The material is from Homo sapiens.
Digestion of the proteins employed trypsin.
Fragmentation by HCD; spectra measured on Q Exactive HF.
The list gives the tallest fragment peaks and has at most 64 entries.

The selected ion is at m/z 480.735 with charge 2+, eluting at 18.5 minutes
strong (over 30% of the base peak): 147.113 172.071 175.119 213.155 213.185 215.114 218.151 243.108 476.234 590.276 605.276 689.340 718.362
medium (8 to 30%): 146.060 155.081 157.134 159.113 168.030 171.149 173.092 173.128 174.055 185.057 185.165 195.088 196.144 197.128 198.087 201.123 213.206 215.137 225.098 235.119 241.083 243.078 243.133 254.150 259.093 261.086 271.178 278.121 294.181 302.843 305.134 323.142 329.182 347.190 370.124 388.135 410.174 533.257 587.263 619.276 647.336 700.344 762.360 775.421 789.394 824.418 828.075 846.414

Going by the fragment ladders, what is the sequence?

Neutral precursor mass: 959.455 Da, from m/z 480.735 at charge 2+.

y series, C-terminal residue first, counted from water plus a proton (19.018):
y1 175.119: +156.101 = R
y(n) 476.234: +301.115 = a gap that could be D + W
y(n) 533.257: +57.023 = G
y(n) 590.276: +57.019 = G
y(n) 718.362: +128.086 = K
y(n) 846.414: +128.052 = Q
Intact peptide (MH+) less the final y ion: 114.05 = N

So far the sequence reads NQKGG[gap 301.115]R, with masses in place of the unread parts.

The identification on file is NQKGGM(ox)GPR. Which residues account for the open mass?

301.115 Da is M(ox)GP, whose residues add up to 301.110.
The whole peptide comes to 959.461 Da, against 959.455 measured.

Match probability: 90%
Marked peaks: 718.362 [y7]; 215.114 [a2]; 243.108 [b2]; 175.119 [y1]; 590.276 [y6]; 476.234 [y4]; 225.098 [b2-H2O]; 846.414 [y8]; 533.257 [y5]